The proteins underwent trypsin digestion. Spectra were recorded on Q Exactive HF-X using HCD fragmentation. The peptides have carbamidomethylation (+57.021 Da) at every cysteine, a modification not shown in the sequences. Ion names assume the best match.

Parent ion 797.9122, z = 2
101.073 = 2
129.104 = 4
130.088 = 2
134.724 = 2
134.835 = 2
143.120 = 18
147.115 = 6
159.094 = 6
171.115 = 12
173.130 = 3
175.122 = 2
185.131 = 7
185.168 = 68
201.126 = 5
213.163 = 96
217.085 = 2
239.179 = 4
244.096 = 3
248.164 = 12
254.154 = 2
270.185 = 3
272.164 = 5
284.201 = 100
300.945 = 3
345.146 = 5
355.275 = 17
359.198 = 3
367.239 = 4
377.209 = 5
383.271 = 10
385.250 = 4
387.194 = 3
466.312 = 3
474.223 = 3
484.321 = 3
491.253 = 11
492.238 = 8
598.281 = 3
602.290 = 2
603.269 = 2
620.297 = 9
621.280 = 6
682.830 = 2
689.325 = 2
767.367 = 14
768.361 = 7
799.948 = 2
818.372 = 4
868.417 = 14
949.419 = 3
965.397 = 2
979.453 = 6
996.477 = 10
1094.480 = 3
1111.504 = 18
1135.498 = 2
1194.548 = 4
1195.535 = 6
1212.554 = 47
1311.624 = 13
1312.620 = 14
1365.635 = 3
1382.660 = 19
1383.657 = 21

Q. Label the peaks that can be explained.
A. y1 147.115, y2 248.164, y3 377.209, y4 491.253, y5 620.297, y6 767.367, y7 868.417, y8 996.477, y9 1111.504, y10 1212.554, y11 1311.624, y12 1382.660, b2 213.163, b3 284.201, b4 383.271, b5 484.321, y1-H2O 129.104, y1-NH3 130.088, y3-H2O 359.198, y4-NH3 474.223, y5-H2O 602.290, y5-NH3 603.269, y8-NH3 979.453, y9-NH3 1094.480, y10-H2O 1194.548, y10-NH3 1195.535, y12-NH3 1365.635, y12-H2O++ 682.830, b5-H2O 466.312, a2 185.168, a4 355.275, int(AV-CO) 143.120, int(AV) 171.115, int(VT-CO) 173.130, int(LA) 185.131, int(VT) 201.126, int(TD) 217.085, int(DQ) 244.096, int(AVT-H2O) 254.154, int(AVT) 272.164, int(TDQ) 345.146, int(LAVT) 385.250, int(AVTD) 387.194, immonium Q 101.073, y11 isotope 1312.620, y12 isotope 1383.657

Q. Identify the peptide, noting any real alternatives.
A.
1. VLAVTDQTFENETK (99%)

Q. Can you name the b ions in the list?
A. b2, b3, b4 and b5.

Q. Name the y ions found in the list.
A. y1, y2, y3, y4, y5, y6, y7, y8, y9, y10, y11 and y12.